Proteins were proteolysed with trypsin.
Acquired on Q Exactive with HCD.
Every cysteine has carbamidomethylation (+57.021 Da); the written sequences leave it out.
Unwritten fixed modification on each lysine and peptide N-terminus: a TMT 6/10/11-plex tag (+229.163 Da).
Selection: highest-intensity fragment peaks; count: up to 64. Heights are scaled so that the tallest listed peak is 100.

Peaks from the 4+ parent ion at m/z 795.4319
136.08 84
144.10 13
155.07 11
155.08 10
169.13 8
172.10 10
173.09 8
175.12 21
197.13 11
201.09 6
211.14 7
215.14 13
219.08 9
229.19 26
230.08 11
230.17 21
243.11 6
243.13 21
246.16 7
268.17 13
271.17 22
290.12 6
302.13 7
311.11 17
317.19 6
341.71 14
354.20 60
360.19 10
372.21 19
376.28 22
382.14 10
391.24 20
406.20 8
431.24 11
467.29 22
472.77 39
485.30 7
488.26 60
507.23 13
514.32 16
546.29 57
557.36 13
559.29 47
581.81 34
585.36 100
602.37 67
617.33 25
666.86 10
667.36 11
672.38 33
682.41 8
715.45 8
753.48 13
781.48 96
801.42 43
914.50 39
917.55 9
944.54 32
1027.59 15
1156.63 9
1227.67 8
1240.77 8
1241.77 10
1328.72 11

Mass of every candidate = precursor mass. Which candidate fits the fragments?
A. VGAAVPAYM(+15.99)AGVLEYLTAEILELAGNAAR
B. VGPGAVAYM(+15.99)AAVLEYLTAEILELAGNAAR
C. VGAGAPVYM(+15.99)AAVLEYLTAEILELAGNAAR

Option C: VGAGAPVYM(+15.99)AAVLEYLTAEILELAGNAAR.

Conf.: firm, 99%
Fragment annotation: Y immonium = 136.08, TA-H2O internal = 155.08, PV-CO internal = 169.13, TA internal = 173.09, y1 = 175.12, PV internal = 197.13, AE internal = 201.09, LT internal = 215.14, M(+15.99)A internal = 219.08, intact tag = 230.17, AGN internal = 243.11, LE internal = 243.13, y2 = 246.16, APV internal = 268.17, M(+15.99)AA internal = 290.12, TAE internal = 302.13, YM(+15.99) internal = 311.11, y3 = 317.19, PVY internal = 360.19, YM(+15.99)A internal = 382.14, LEY internal = 406.20, y4 = 431.24, y5 = 488.26, PVYM(+15.99) internal = 507.23, b4 = 514.32, a5 = 557.36, y6 = 559.29, b5 = 585.36, y7 = 672.38, b6 = 682.41, a7 = 753.48, b7 = 781.48, y8 = 801.42, y9 = 914.50, b8 = 944.54, y10 = 1027.59, y11 = 1156.63, y12 = 1227.67, y13 = 1328.72